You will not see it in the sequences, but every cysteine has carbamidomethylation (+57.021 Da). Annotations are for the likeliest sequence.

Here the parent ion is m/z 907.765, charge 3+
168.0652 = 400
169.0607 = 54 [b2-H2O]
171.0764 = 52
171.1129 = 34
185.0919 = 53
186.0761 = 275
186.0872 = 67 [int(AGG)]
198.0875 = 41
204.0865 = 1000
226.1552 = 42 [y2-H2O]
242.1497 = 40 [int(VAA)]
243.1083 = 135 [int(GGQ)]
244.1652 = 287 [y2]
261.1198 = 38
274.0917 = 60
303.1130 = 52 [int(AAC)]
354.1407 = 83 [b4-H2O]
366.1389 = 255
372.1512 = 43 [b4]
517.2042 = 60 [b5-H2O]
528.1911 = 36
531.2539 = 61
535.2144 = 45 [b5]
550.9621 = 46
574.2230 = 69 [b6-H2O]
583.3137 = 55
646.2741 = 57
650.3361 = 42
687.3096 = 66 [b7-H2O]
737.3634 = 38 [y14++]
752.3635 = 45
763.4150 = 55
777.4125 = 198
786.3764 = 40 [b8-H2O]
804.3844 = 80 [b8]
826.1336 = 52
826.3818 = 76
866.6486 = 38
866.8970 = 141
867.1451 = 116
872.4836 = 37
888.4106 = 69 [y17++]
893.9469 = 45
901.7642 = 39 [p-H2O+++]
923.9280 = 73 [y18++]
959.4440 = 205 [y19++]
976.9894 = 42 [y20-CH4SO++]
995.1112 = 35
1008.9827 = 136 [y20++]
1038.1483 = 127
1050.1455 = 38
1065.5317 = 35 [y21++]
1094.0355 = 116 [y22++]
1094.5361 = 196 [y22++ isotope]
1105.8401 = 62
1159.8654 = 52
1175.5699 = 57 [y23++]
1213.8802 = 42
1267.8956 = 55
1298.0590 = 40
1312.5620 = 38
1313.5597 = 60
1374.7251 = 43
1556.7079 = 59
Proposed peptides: {"EGGQYGLVAACAAGGQGHAM(+15.99)IVEAYPK": 0.90}
Molecular formula: C117H181N33O38S2
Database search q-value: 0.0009
Measured neutral mass: 2720.273 Da
Residues the ladder does not order: E1-Q4, C11-A13, G14-Y25, P26-K27

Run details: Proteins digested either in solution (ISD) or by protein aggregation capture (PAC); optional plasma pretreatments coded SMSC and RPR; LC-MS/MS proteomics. Digestion enzyme: trypsin. Precursor fragmentation: HCD.